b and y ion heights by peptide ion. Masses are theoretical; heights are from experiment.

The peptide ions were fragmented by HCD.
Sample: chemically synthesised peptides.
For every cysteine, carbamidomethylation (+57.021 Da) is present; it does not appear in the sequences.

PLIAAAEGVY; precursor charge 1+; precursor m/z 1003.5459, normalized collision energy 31
211.144 100 b2
324.228 85 b3
395.265 88 b4
466.302 73 b5
537.340 50 b6
666.382 35 b7
723.404 47 b8
822.472 11 b9

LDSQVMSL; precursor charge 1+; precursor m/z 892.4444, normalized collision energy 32
219.134 21 y2
229.118 75 b2
316.150 28 b3
350.174 7 y3
444.209 100 b4
543.277 88 b5
674.318 12 b6
761.350 6 b7

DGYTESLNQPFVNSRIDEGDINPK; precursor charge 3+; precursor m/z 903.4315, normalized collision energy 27
147.113 2 y1
173.056 1 b2
244.166 34 y2
336.119 18 b3
358.208 10 y3
437.167 14 b4
471.293 20 y4
566.209 6 b5
622.318 4 y11++
643.341 4 y6
653.241 5 b6
679.339 14 y12++
728.873 6 y13++
766.325 3 b7
772.384 9 y7
802.407 4 y14++
850.934 100 y15++
880.368 1 b8
887.411 3 y8
914.963 19 y16++
971.984 53 y17++
1000.495 2 y9
1008.427 5 b9
1028.526 23 y18++
1072.043 50 y19++
1136.564 25 y20++
1187.088 22 y21++
1357.671 2 y12
1700.860 4 y15

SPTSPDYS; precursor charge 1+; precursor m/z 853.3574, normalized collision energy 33
185.092 25 b2
269.113 25 y2
286.140 14 b3
373.172 22 b4
481.193 100 y4
568.225 20 y5
585.251 11 b6
748.315 7 b7
766.325 6 y7

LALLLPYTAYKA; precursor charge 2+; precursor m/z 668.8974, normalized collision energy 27
185.128 7 b2
218.150 7 y2
298.213 71 b3
381.213 4 y3
407.211 6 y7++
411.297 51 b4
452.250 3 y4
463.753 3 y8++
524.381 12 b5
553.298 6 y5
716.361 2 y6
813.414 100 y7
926.498 37 y8
1039.582 18 y9
1223.703 3 y11

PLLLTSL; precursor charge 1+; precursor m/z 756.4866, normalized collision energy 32
211.144 66 b2
219.134 5 y2
320.182 6 y3
324.228 100 b3
433.266 3 y4
437.312 20 b4
538.360 9 b5
546.350 2 y5
625.392 4 b6

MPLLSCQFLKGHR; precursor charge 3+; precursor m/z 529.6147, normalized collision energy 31
175.119 13 y1
229.101 7 b2
249.151 2 y4++
305.693 1 y5++
312.178 3 y2
342.185 18 b3
369.199 20 y3
443.256 1 y7++
455.269 3 b4
497.294 16 y4
523.272 12 y8++
566.788 66 y9++
610.378 10 y5
623.330 100 y10++
679.872 70 y11++
728.398 88 y12++
757.447 7 y6
830.390 1 b7
885.505 5 y7
1045.536 4 y8
1132.568 7 y9
1245.652 2 y10

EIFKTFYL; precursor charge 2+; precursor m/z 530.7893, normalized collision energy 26
132.102 100 y1
243.134 18 b2
295.165 60 y2
409.726 10 y6++
442.234 4 y3
543.281 5 y4
619.345 3 b5
671.376 31 y5
766.413 12 b6
818.445 84 y6
929.477 11 b7

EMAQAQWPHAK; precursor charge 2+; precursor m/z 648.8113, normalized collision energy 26
147.113 23 y1
218.150 15 y2
261.090 23 b2
355.209 15 y3
452.262 100 y4
518.770 31 y9++
638.341 38 y5
766.399 38 y6
837.437 77 y7
965.495 23 y8
1036.532 46 y9

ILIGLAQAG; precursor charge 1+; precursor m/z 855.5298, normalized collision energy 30
227.175 56 b2
275.135 17 y3
340.259 7 b3
346.172 9 y4
397.281 100 b4
510.365 21 b5
581.402 24 b6
629.362 6 y7
709.461 15 b7
780.498 14 b8

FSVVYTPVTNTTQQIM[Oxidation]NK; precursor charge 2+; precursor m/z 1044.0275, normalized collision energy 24
261.156 4 y2
334.176 16 b3
408.191 10 y3
433.245 12 b4
521.275 5 y4
596.308 3 b5
649.334 4 y5
695.853 15 y12++
697.356 11 b6
746.377 12 y13++
827.909 5 y14++
877.443 6 y15++
979.488 4 y8
1093.531 6 y9
1194.578 13 y10
1390.699 100 y12
1491.747 35 y13
1654.811 21 y14

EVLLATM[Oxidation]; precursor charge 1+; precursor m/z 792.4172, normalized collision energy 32
166.053 69 y1
229.118 74 b2
267.101 94 y2
338.138 37 y3
342.202 100 b3
451.222 20 y4
455.286 20 b4
526.324 9 b5
564.306 7 y5
627.371 3 b6